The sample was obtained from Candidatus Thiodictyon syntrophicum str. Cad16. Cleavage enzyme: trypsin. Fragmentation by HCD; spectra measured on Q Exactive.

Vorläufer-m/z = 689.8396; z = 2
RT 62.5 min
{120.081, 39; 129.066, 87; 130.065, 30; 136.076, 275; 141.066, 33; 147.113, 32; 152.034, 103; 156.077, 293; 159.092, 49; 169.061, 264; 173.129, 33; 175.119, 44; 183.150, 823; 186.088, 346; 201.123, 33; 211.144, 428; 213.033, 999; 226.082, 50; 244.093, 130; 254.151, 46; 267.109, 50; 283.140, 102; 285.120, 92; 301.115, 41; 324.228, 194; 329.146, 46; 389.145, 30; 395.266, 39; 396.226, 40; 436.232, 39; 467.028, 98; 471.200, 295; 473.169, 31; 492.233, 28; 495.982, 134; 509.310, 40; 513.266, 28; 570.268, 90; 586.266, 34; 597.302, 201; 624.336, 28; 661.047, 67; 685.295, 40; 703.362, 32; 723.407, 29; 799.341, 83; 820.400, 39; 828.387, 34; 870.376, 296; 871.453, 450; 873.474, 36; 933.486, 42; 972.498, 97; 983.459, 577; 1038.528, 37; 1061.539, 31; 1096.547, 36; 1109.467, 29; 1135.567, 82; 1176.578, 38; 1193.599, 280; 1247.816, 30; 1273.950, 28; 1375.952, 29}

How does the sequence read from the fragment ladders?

The precursor sits at m/z 689.8396 with charge 2+, so the neutral mass is 1377.665 Da.

y ladder (C-terminus first), start = water + proton (19.018):
y1 156.077: +137.059 = H
y2 285.120: +129.043 = E
y3 471.200: +186.080 = W
y4 570.268: +99.068 = V
y5 685.295: +115.027 = D
y6 799.341: +114.046 = N
y7 870.376: +71.035 = A
y8 983.459: +113.083 = L/I
y9 1096.547: +113.088 = L/I
y10 1193.599: +97.052 = P
From the end of the y ladder to the whole peptide (MH+): 185.07 = possibly A + N, or G + Q

The b series goes from the N-terminus, and its starting value is a proton (1.007):
b2 186.088: +185.081 = possibly A + N, or G + Q
b3 283.140: +97.052 = P
b4 396.226: +113.086 = L/I
b5 509.310: +113.084 = L/I

These singly charged ions give only part of the sequence: [gap 185.081]PLLANDVWEH. Mass does not tell L from I, so L stands for either.

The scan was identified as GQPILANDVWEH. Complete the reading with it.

GQ accounts for the 185.081 gap (calc. 185.080).
The peptide's calculated mass is 1377.668 Da.

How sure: almost certain
Fragment annotation:
mz,ion
156.077,y1
159.092,imm W
169.061,b2-NH3
186.088,b2
267.109,y2-H2O
283.140,b3
285.120,y2
301.115,int. AND
324.228,int. PIL
329.146,int. NDV
395.266,int. PILA
396.226,b4
471.200,y3
492.233,y8++
509.310,b5
570.268,y4
597.302,y10++
624.336,int. PILAND
685.295,y5
799.341,y6
870.376,y7
983.459,y8
1096.547,y9
1176.578,y10-NH3
1193.599,y10